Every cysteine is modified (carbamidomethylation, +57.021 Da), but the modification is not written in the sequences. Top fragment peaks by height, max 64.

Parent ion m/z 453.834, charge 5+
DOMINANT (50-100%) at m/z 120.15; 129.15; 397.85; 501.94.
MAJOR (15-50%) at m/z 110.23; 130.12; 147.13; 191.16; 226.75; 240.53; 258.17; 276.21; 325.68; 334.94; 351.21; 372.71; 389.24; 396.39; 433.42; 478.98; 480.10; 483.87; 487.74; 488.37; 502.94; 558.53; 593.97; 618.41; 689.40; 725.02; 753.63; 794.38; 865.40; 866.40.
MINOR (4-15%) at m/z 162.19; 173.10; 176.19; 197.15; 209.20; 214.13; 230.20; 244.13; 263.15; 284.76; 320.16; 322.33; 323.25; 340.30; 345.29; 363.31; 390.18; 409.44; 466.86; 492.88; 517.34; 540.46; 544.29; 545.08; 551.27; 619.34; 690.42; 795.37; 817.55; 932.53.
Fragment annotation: none
Possible sequences: none found
Precursor neutral mass: 2264.134 Da

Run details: Species listed for the study: Rhizobium sp. Leaf68 and Sphingomonas sp. Leaf257. Digestion protease: trypsin. MS2 spectra: HCD, acquired on Orbitrap Fusion. Fragment tolerance: 0.5 m/z.